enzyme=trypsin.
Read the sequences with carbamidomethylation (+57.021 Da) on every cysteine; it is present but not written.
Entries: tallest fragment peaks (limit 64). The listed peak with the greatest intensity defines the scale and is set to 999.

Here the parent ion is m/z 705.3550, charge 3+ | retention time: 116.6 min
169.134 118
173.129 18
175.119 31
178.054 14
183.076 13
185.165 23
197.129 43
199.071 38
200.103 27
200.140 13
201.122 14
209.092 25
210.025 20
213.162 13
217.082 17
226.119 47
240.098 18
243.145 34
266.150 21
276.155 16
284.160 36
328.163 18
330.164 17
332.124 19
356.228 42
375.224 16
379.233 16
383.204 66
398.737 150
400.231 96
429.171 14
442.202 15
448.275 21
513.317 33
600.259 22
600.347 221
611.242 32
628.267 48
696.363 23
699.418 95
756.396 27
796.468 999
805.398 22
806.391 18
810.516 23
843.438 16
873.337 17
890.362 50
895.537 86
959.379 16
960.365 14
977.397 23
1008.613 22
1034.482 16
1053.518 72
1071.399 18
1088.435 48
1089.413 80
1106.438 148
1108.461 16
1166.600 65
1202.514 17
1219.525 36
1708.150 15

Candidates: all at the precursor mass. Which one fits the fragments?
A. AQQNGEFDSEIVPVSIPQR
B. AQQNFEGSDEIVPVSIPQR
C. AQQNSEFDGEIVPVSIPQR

Select A (AQQNGEFDSEIVPVSIPQR).

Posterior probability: 0.99
Peaks accounted for:
y_1 175.119
y_3 400.231
y_4 513.317
y_5 600.347
y_6 699.418
y_7 796.468
y_7++ 398.737
y_8 895.537
y_8++ 448.275
y_9 1008.613
b_2 200.103
b_3 328.163
b_4 442.202
b_6 628.267
b_8 890.362
b_9 977.397
b_10 1106.438
b_11 1219.525
y_3-NH3 383.204
b_2-NH3 183.076
b_6-NH3 611.242
b_8-NH3 873.337
b_9-H2O 959.379
b_9-NH3 960.365
b_10-H2O 1088.435
b_10-NH3 1089.413
int. VP-CO 169.134
int. SI-CO 173.129
int. VP 197.129
int. SE-H2O 199.071
int. SI 201.122
int. SE 217.082
int. PQ 226.119
int. PVS-H2O 266.150
int. PVS 284.160
int. SEI 330.164
int. QNGE 429.171